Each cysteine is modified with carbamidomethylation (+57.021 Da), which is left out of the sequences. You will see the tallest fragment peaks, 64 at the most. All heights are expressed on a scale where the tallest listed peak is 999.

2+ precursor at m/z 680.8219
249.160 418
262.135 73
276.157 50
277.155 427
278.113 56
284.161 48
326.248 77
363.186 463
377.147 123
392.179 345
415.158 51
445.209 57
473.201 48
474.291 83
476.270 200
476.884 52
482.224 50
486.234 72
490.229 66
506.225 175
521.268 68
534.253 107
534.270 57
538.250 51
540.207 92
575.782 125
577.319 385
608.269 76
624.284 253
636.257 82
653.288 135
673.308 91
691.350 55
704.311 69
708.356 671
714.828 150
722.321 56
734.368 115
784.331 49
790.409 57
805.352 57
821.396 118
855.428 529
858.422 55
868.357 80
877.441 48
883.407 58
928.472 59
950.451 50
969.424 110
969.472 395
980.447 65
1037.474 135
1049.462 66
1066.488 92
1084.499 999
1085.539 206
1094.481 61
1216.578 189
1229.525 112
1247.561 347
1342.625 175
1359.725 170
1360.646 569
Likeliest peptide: LYDNFMTISEK
Confidence in the match: confident, 99%
Mods: none
Chemical formula: C61H93N13O20S
Calculated mass: 1359.6381 Da
Precursor error: -6.5 ppm
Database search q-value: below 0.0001
Organism: Saccharomyces cerevisiae
Measured neutral mass: 1359.629 Da
Order not shown by the fragments: E10-K11
Peak labels: 276.157: y2; 363.186: y3; 476.270: y4; 577.319: y5; 708.356: y6; 855.428: y7; 969.472: y8; 1084.499: y9; 1247.561: y10; 624.284: y10++; 277.155: b2; 392.179: b3; 506.225: b4; 653.288: b5; 784.331: b6; 1066.488: y9-H2O; 636.257: b5-NH3; 868.357: b7-NH3; 980.447: b8-H2O; 249.160: a2; 1360.646: parent; 377.147: internal-DNF; 540.207: internal-YDNF
Likely also present: HVPLHDLDGTMPDLSSESGQMVIDK (4+), giving 474.291: y4; 790.409: y7; 877.441: y8; 1085.539: b10; 1216.578: b11

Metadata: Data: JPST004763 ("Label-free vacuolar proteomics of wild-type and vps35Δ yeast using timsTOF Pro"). The material is from Saccharomyces cerevisiae. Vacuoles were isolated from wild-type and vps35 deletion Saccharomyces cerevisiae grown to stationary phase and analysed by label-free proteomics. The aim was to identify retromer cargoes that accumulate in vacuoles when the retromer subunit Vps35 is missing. Conditions of this sample: strain: BY4741; material: isolated vacuoles; genotype: vps35 deletion; time: stationary phase. Protease used: trypsin. Instrument | timsTOF Pro.